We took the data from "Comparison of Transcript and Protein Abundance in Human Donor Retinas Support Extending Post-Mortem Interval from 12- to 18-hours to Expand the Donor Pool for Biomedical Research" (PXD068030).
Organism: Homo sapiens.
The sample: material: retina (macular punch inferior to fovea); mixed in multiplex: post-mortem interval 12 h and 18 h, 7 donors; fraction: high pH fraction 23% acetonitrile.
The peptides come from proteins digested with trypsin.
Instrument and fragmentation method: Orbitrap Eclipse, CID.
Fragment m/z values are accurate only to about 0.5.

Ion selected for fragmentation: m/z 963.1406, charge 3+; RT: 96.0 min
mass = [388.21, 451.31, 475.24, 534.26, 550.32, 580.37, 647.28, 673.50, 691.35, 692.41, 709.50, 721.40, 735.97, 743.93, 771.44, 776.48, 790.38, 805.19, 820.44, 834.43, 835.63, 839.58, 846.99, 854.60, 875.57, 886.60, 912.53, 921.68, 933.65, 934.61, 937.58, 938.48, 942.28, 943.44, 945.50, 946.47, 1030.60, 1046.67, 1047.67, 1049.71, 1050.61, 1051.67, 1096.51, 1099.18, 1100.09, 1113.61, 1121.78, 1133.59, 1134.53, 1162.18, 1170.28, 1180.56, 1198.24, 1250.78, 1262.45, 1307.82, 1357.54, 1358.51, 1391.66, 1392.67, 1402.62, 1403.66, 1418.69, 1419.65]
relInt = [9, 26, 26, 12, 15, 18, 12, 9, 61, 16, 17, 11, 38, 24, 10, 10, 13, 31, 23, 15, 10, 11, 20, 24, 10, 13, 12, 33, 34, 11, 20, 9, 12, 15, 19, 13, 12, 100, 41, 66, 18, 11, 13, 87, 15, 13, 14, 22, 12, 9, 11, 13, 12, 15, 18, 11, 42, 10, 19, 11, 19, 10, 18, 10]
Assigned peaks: y4 at 388.21; y5 +S at 475.24; y8 +VSE at 790.38; y9 +F at 937.58; y11 +DQ at 1180.56; b5 at 820.44; b7 +PL at 1030.60; b11^2 at 805.19; b12^2 +V at 854.60; b15^2 +DQF at 1049.71; b19^2 at 1250.78; b21^2 +GG at 1307.82; b22^2 +V at 1357.54; b8-H2O at 1113.61; b17-H2O^2 at 1133.59; b18-H2O^2 at 1198.24; a2 at 451.31; y7 or b4 at 691.35; y19^2 or b16^2 at 1099.18; y9+i at 938.48
Candidate: (tmtpro)-SSPDEPLTWQYVDQFVSESGGVR
Estimated confidence: strong
Formula: C122[13C]7H192N30[15N]2O43
Calculated mass: 2886.3997 Da
Intensity explained: 41%
Bonds covered: 10 of 22
Protein: Harmonin (USH1C, Q9Y6N9)
Residues: 174-196
Residues whose order the peaks leave open: S1-E5, P6-L7, T8-Y11, D13-Q14, V16-E18